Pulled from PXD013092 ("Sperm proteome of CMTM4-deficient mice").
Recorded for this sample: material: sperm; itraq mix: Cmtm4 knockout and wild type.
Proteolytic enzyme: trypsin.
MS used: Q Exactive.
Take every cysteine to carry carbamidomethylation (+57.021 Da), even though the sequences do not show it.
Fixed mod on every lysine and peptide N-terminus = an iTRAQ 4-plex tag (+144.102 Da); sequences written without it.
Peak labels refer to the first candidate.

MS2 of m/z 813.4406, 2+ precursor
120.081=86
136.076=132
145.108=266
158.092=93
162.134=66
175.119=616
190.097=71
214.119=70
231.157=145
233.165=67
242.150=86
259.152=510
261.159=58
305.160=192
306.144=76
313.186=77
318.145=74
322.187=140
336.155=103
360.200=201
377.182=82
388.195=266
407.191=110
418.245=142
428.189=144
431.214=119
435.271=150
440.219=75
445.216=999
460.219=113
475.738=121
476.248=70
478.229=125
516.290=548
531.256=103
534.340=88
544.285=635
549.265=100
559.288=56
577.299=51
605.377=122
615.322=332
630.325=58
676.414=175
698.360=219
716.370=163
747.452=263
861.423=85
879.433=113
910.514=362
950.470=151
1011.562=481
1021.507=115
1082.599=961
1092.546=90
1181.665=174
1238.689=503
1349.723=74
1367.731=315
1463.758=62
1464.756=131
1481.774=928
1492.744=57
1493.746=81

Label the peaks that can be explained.
y1 +R 175.12
y2 +F 322.19
y3 +L 435.27
y4 +V 534.34
y5 +A 605.38
y6 +A 676.41
y7 +A 747.45
y8 +Y 910.51
y9 +T 1011.56
y10 +A 1082.60
y11 +V 1181.67
y12 +G 1238.69
y13 +E 1367.73
b1 +N 259.15
b2 +E 388.20
b3 +G 445.22
b4 +V 544.29
b5 +A 615.32
b6 +T 716.37
b7 +Y 879.43
b8 +A 950.47
b9 +A 1021.51
b10 +A 1092.55
y1-NH3 158.09
y2-NH3 305.16
y3-NH3 418.25
y13-H2O 1349.72
b3-NH3 428.19
b6-H2O 698.36
b7-H2O 861.42
a1 231.16
a2 360.20
a4 516.29
int(AAA) 214.12
int(LF-CO) 233.17
int(AAV) 242.15
int(LF) 261.16
int(YAA) 306.14
int(AAAV) 313.19
int(ATY-H2O) 318.15
int(ATY) 336.16
int(YAAA) 377.18
int(ATYA) 407.19
imm(F) 120.08
imm(Y) 136.08
cleaved tag 145.11

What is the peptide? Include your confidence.
NEGVATYAAAVLFR (confidence 0.99)